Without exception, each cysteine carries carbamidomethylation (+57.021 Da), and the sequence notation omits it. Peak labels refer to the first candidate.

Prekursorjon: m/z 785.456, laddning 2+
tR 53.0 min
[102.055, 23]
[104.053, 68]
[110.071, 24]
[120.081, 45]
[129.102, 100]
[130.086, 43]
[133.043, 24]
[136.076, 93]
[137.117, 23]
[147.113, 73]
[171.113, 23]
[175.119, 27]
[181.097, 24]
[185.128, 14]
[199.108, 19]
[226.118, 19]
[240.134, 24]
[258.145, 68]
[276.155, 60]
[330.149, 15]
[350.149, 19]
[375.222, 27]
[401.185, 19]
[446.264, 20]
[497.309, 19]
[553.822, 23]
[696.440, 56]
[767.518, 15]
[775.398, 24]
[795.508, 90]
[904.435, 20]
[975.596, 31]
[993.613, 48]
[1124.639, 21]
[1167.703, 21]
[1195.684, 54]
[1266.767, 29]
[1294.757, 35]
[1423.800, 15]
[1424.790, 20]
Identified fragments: 129.102 (y1-18), 795.508 (b7), 147.113 (y1), 104.053 (imm(M)), 258.145 (y2-18), 276.155 (y2), 696.440 (b6), 1195.684 (b11), 993.613 (b9), 130.086 (y1-17), 1294.757 (b12), 975.596 (b9-18), 1266.767 (a12), 375.222 (y3), 775.398 (y7), 181.097 (internal PT-18), 171.113 (internal AV), 553.822 (b10-18^2+), 102.055 (imm(E)), 1124.639 (b10), 446.264 (y4), 401.185 (internal PTMA), 199.108 (internal PT), 497.309 (b9^2+), 1423.800 (b13), 330.149 (internal PTM), 767.518 (a7), 185.128 (internal LA)
Putative peptide: RILLAEVPTMAVEK
Probability correct: 99%
Modified residues: none; Theoretical neutral mass: 1568.8960 Da; Observed mass: 1568.897 Da

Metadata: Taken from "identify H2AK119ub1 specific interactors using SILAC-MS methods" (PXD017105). The sample was obtained from Homo sapiens. Sample conditions: strain: HEK293T; material: nuclear extract pull-down; extract: mononucleosome pull-down, in-gel digest; bait: H2AK119ub1 mononucleosome and unmodified H2A mononucleosome mixed. The peptides come from proteins digested with trypsin. Peptides were fragmented with HCD and the spectra were recorded on Q Exactive.